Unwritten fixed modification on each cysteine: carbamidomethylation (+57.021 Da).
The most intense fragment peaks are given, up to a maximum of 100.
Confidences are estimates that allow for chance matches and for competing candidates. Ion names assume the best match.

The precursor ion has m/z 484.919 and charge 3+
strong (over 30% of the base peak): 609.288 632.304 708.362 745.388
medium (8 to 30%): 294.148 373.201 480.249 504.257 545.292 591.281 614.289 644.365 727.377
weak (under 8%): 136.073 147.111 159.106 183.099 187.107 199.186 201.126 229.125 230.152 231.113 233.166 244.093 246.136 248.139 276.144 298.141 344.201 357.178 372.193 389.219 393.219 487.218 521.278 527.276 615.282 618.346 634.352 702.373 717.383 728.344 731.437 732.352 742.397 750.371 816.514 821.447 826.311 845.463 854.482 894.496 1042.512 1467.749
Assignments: 147.11 -> y1; 187.11 -> internal-SV; 230.15 -> y2-CH4SO; 244.09 -> internal-DQ; 248.14 -> a2; 294.15 -> y2; 357.18 -> internal-IDQ; 372.19 -> b3-NH3; 389.22 -> b3; 393.22 -> y3; 480.25 -> y4; 487.22 -> b4-NH3; 545.29 -> y5-CH4SO; 591.28 -> y5-H2O; 609.29 -> y5; 614.29 -> b5-H2O; 615.28 -> b5-NH3; 632.30 -> b5; 644.37 -> y6-CH4SO; 708.36 -> y6; 727.38 -> b6-H2O; 745.39 -> b6; 821.45 -> y7; 1042.51 -> b9-H2O
Peptide matches:
* QFIDQLVESVM[Oxidation]K: high
Formula: C64H105N15O21S
Theoretical neutral mass: 1451.7330 Da
Explained intensity: 76%
Protein match: A-kinase anchoring protein 4 (AKAP4, A0A286ZWH7)
Location: 702-713
Organism: Sus scrofa
Residues whose order the peaks leave open: Q1-I3, D4-Q5

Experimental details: The sample comes from Sus scrofa domesticus. Experimental condition: material: spermatozoa. Digestion of the proteins employed trypsin. Note that the instrument was TripleTOF 5600.